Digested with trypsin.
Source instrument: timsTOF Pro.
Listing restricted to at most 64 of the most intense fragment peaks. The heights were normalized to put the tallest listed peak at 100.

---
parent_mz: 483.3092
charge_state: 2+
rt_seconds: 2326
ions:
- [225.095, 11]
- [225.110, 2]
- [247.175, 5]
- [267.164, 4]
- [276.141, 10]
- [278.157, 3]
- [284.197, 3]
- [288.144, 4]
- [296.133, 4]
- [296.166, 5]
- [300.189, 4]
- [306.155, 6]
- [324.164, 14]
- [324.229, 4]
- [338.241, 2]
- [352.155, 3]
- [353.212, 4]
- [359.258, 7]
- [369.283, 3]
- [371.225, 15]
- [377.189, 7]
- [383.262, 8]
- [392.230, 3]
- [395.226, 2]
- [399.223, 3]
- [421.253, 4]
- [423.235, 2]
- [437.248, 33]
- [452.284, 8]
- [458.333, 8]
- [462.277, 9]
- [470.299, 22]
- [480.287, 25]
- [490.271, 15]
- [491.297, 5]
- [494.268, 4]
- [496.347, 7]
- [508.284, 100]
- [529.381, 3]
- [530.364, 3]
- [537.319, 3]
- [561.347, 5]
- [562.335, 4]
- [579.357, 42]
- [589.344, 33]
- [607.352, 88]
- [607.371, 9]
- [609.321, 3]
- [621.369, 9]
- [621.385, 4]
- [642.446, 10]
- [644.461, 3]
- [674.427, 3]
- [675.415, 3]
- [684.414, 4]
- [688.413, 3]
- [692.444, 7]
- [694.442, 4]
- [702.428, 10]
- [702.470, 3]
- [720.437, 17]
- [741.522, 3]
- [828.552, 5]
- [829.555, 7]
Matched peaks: 508.284 -> b5 | 607.352 -> b6 | 579.357 -> a6 | 437.248 -> b4 | 589.344 -> b6-H2O | 480.287 -> a5 | 720.437 -> b7 | 490.271 -> b5-H2O | 371.225 -> SVLA internal | 324.164 -> b3 | 225.095 -> b2 | 702.428 -> b7-H2O | 642.446 -> y6 | 383.262 -> VLAV internal | 458.333 -> y4 | 359.258 -> y3 | 692.444 -> a7 | 306.155 -> b3-H2O | 296.166 -> a3 | 828.552 -> y8 | 300.189 -> SVL internal | 741.522 -> y7 | 284.197 -> VLA internal
Candidate: HSVLAVLVK - 0.99
Modifications: none | Molecular formula: C45H80N12O11 | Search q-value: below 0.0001 | Protein: Complement C1q-like protein 4 (LOC116036155, A0A8C9XFM9) | Protein positions: 138-146 | Residues the ladder does not order: V8-K9